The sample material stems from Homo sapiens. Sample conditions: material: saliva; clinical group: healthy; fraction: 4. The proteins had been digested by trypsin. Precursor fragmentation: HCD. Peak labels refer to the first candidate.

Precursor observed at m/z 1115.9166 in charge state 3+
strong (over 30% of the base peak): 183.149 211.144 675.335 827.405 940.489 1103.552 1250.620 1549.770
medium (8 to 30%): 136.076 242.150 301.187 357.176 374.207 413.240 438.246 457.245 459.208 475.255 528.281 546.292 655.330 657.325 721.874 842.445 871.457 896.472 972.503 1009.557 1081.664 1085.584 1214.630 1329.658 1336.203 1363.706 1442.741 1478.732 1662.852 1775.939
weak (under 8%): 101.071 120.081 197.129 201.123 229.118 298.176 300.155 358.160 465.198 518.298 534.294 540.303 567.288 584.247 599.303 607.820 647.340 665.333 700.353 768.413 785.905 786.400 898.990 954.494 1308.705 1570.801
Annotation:
301.187,y3
438.246,y4
567.288,y5
827.405,y7
940.489,y8
1103.552,y9
1250.620,y10
1363.706,y11
1478.732,y12
1549.770,y13
1662.852,y14
1775.939,y15
1336.203,y23^2
211.144,b2
374.207,b3
475.255,b4
546.292,b5
675.335,b6
871.457,b8
972.503,b9
1085.584,b10
1214.630,b11
1329.658,b12
1442.741,b13
1570.801,b14
457.245,b4-H2O
528.281,b5-H2O
657.325,b6-H2O
954.494,b9-H2O
183.149,a2
518.298,a5
647.340,a6
197.129,internal-PV
201.123,internal-VT
229.118,internal-DL
242.150,internal-LQ
298.176,internal-PVT
300.155,internal-LAD
357.176,internal-DLQ
358.160,internal-LED
413.240,internal-LLAD
459.208,internal-TLED
465.198,internal-YTAE
540.303,internal-PVTLE
584.247,internal-PYEHG
655.330,internal-PVTLED
101.071,Q immonium
120.081,F immonium
136.076,Y immonium
Leading candidate: PLYTAEPVTLEDLQLLADLFYLPYEHGPK
Estimated confidence: 0.99
Modifications: none | Mass error: +1.8 ppm | Bond coverage: 23 of 28 | Taxon: Homo sapiens